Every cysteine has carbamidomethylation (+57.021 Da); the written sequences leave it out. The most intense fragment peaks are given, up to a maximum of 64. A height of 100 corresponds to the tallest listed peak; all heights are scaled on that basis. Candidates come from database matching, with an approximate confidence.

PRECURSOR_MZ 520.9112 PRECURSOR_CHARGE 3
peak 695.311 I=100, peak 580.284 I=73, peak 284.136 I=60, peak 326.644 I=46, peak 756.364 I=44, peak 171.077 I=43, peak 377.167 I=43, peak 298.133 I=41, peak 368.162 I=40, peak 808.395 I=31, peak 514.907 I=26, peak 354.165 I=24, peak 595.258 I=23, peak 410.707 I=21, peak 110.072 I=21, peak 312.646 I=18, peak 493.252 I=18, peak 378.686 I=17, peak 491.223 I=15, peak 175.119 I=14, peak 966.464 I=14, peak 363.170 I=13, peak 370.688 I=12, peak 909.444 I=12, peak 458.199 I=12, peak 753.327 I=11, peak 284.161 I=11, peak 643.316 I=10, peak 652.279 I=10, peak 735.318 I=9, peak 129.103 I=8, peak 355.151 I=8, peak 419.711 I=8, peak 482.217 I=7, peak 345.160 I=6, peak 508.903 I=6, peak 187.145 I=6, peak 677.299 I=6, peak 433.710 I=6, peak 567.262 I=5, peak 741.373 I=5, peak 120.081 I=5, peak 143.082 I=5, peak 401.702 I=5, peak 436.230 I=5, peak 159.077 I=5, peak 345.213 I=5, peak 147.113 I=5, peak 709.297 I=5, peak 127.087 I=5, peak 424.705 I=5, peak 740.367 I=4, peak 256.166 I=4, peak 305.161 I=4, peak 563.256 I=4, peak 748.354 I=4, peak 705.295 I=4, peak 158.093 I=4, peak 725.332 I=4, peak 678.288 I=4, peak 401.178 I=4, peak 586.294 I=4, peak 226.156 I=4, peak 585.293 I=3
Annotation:
y6: 695.311
y5: 580.284
b6++: 326.644
b7++: 377.167
b5++: 298.133
b7-H2O++: 368.162
y7: 808.395
parent-H2O+++: 514.907
b5: 595.258
imm. H: 110.072
y4: 493.252
b9++: 491.223
y1: 175.119
y9: 966.464
y8: 909.444
b4: 458.199
b7: 753.327
b6: 652.279
b7-H2O: 735.318
b9-H2O++: 482.217
y6-H2O: 677.299
b8++: 433.710
a5: 567.262
imm. F: 120.081
y3: 436.230
internal GT: 159.077
b8-H2O++: 424.705
y2-NH3: 305.161
y1-NH3: 158.093
a7: 725.332
y6-NH3: 678.288
b3: 401.178
Likeliest peptide: DREGHGTIDSGNFR
Confidence: 0.99
Modified residues: none; Formula: C63H97N23O24; Theoretical neutral mass: 1559.7077 Da; Peptide ends: one end was not made by the enzyme

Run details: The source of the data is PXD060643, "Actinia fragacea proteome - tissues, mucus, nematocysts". Taxonomy: Actinia fragacea. Sample conditions: extract: SDT buffer protein extract, trypsin digest. Cleavage enzyme: trypsin. The spectra come from Q Exactive HF, and fragmentation was by HCD.